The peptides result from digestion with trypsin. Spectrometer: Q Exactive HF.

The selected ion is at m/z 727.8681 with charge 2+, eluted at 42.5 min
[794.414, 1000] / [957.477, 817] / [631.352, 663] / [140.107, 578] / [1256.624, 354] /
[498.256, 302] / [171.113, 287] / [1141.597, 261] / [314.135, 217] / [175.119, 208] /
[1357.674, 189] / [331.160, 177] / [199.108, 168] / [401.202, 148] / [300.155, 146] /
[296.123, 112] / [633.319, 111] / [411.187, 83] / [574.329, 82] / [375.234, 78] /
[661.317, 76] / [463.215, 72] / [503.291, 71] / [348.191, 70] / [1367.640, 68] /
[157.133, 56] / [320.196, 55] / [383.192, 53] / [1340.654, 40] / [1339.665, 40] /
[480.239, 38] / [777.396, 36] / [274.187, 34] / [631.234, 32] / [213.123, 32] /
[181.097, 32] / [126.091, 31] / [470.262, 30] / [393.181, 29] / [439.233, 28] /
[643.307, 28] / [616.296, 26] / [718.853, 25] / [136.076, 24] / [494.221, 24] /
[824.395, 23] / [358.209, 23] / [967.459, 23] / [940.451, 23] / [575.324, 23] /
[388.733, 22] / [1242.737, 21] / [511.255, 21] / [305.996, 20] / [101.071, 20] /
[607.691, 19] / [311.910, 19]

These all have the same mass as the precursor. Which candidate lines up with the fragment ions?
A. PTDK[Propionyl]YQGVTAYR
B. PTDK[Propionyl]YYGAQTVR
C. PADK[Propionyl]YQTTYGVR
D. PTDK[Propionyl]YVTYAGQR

B, peptide PTDK[Propionyl]YYGAQTVR.

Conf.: probable, 90%
Matched peaks:
  794.414 y7
  957.477 y8
  631.352 y6
  1256.624 y10
  498.256 b4
  171.113 a2
  1141.597 y9
  314.135 b3
  175.119 y1
  1357.674 y11
  199.108 b2
  401.202 TDK[Propionyl] internal
  300.155 DK[Propionyl] internal
  296.123 b3-H2O
  574.329 y5
  375.234 y3
  661.317 b5
  463.215 DK[Propionyl]Y internal
  503.291 y4
  348.191 K[Propionyl]Y internal
  320.196 K[Propionyl]Y-CO internal
  383.192 TDK[Propionyl]-H2O internal
  1340.654 y11-NH3
  1339.665 y11-H2O
  480.239 b4-H2O
  777.396 y7-NH3
  274.187 y2
  181.097 b2-H2O
  470.262 a4
  643.307 b5-H2O
  136.076 Imm-Y
  358.209 y3-NH3
  940.451 y8-NH3
  511.255 K[Propionyl]YY internal
  101.071 Imm-Q